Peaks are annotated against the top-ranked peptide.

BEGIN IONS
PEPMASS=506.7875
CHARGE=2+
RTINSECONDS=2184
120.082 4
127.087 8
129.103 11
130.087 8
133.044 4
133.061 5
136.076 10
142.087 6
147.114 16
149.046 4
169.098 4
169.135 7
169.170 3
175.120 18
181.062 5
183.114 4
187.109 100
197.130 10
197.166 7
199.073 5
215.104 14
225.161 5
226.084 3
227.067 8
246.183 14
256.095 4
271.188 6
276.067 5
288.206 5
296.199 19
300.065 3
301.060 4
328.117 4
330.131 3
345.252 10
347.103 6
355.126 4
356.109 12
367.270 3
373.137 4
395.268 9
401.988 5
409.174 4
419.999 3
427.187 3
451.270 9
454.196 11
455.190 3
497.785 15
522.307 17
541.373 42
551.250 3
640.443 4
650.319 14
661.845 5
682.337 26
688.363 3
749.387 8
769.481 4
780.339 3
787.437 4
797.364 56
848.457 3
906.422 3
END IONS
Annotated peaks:
ion	m/z
y1-H2O	129.103
y1-NH3	130.087
y1	147.114
b2-H2O	226.084
b2-NH3	227.067
y2	246.183
y5++	271.188
int. VPV	296.199
y3	345.252
b3-H2O	355.126
b3-NH3	356.109
b3	373.137
int. VPVV	395.268
b4-H2O	454.196
p-H2O++	497.785
y5	541.373
b5-H2O	551.250
y6	640.443
b6-H2O	650.319
b7-H2O	749.387
y7	769.481
b8-H2O	848.457
Candidate sequences:
* QDEVPVVVK (confidence 0.99)
Share of listed intensity explained: 36%; Backbone bonds with an ion: 6 of 8; Observed mass: 1011.560 Da; Order not shown by the fragments: Q1-D2, P5-V6
Further peaks fit a co-eluting peptide: DVDC[+57.0215]AYLR [z=2] - y1 175.120, b2 215.104, y2 288.206, b3 330.131, y3 451.270, y4 522.307, y5 682.337, y6 797.364

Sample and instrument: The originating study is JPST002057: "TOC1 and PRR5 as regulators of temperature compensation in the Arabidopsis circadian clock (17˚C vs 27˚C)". Material from Arabidopsis thaliana was analysed. The study asks how the Arabidopsis circadian clock keeps a near-24 h period across ambient temperatures, focusing on the clock repressors TOC1 and PRR5 and their temperature-dependent ubiquitination and degradation by the E3 ligase LKP2. The digestion used trypsin. Instrument: Orbitrap Exploris 480 (fragmentation by HCD).